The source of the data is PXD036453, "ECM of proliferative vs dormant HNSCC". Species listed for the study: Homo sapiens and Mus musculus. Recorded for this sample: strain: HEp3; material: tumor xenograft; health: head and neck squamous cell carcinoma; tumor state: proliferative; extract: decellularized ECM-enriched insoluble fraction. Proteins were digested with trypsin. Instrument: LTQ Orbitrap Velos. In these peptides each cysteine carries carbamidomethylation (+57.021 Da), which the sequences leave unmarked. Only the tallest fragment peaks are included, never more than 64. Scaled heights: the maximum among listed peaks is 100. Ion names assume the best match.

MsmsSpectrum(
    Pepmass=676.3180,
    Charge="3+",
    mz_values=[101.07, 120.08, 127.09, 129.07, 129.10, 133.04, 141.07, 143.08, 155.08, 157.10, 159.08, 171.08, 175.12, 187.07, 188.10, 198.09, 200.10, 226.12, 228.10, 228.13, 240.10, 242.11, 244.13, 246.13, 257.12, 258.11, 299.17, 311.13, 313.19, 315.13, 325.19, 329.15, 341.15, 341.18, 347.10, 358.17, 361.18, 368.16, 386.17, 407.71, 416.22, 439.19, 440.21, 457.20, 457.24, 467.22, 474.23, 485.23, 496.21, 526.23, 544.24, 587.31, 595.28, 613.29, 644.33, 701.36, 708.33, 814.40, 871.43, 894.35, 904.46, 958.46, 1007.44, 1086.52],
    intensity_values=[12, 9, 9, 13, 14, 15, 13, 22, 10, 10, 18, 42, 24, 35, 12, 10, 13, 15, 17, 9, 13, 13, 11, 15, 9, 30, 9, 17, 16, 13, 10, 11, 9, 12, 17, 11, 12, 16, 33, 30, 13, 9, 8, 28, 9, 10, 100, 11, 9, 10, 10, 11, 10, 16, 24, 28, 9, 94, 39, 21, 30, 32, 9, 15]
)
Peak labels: 101.07 -> AG-CO internal, 129.07 -> AG internal, 129.10 -> VG-CO internal, 143.08 -> P(ox)G-CO internal, 157.10 -> VG internal, 159.08 -> a2, 171.08 -> P(ox)G internal, 175.12 -> y1, 187.07 -> b2, 200.10 -> AGA internal, 228.10 -> GP(ox)G internal, 228.13 -> GAV internal, 240.10 -> b3-H2O, 242.11 -> GAP(ox) internal, 258.11 -> b3, 299.17 -> AGAV internal, 315.13 -> b4, 329.15 -> EAGA internal, 341.18 -> VGAP(ox) internal, 358.17 -> a5, 361.18 -> y3, 368.16 -> b5-H2O, 386.17 -> b5, 407.71 -> y8++, 457.20 -> y4-NH3, 457.24 -> a6, 467.22 -> b6-H2O, 474.23 -> y4, 485.23 -> b6, 587.31 -> y5, 595.28 -> b8-H2O, 613.29 -> b8, 644.33 -> y6, 701.36 -> y7, 708.33 -> b9-H2O, 814.40 -> y8, 871.43 -> y9, 958.46 -> y10, 1086.52 -> y12
Possible sequences:
#1 GEAGAVGAP(ox)GSAGASGP(ox)GGLP(ox)GER - 70%
#2 something else - 30%
Neutral mass: 2025.932 Da